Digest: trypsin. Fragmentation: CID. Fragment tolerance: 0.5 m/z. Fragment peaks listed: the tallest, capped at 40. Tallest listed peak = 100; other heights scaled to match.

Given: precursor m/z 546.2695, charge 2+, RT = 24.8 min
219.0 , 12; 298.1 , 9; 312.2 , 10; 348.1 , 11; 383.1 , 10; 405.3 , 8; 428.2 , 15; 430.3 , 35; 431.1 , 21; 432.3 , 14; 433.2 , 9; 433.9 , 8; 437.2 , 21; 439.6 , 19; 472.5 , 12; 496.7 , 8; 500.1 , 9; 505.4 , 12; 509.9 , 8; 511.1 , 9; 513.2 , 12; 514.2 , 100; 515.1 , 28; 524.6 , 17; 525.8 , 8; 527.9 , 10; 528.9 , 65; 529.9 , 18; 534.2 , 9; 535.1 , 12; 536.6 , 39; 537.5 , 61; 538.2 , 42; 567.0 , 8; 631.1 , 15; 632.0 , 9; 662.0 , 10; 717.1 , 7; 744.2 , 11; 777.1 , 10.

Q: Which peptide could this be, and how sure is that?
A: FAELTM(+15.99)AHR [0.99]

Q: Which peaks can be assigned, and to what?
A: b2 at 219.0 | y2 at 312.2 | b3 at 348.1 | y3 at 383.1 | y7^2 at 437.2 | prec-H2O^2 at 537.5 | prec-NH3^2 at 538.2 | y5 at 631.1 | y6 at 744.2

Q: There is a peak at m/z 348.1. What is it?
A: The ion b3 gives the peak at m/z 348.1; it corresponds to the first 3 residues (FAE), charge 1+.

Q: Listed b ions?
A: b2 and b3.